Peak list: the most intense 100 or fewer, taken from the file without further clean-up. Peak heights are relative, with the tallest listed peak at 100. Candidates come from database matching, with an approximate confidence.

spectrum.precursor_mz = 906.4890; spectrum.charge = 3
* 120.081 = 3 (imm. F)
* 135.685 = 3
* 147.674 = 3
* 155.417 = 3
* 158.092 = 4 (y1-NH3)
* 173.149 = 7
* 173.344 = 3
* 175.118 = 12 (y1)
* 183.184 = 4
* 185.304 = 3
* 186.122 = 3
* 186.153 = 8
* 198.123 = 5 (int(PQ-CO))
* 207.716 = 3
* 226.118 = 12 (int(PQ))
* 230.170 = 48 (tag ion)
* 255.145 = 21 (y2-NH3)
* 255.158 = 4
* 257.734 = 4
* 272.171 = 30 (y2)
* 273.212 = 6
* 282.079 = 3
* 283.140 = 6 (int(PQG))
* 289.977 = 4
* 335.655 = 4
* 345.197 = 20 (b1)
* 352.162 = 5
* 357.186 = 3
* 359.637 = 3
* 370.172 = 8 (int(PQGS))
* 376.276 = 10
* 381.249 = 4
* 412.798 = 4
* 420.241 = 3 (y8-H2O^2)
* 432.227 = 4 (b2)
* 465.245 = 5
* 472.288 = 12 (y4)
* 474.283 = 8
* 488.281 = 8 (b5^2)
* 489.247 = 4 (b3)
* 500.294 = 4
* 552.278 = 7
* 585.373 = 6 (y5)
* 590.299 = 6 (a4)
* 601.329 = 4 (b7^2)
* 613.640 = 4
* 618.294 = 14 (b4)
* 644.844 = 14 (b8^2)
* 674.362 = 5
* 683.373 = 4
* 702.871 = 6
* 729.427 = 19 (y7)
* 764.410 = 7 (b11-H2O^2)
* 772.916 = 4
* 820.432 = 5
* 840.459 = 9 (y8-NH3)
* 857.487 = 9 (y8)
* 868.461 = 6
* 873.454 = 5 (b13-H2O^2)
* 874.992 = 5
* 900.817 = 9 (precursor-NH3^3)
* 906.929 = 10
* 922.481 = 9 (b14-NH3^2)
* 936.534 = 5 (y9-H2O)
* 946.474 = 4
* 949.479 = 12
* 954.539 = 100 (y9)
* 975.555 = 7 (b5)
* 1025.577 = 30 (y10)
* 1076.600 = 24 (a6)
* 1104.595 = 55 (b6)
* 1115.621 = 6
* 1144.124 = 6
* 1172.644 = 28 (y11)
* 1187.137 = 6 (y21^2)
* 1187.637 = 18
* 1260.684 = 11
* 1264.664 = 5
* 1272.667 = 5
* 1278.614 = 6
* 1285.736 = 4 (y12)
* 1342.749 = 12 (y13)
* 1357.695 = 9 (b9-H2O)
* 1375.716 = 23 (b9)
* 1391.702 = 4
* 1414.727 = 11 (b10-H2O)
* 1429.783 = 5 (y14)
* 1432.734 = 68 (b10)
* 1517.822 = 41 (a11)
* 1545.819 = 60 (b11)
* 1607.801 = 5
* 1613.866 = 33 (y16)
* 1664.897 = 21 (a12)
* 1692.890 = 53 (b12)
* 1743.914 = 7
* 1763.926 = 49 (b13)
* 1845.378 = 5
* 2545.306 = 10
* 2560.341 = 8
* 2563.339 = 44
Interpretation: (+229.16)-DSGEK(+229.16)EPSSGLFAPQGSLSIPR
ID confidence: secure, 99%
Also possible: nothing close
Intensity explained: 75%; Bond coverage: 19 of 21; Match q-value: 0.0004; Protein: Protein phosphatase 6 regulatory subunit 1 (PPP6R1, A0A8I3RRF7)

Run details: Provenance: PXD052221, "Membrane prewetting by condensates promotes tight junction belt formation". The material is from Canis lupus familiaris. Sample conditions: strain: MDCK-II. Digestion enzyme: trypsin. For these measurements the instrument was Orbitrap Fusion Lumos.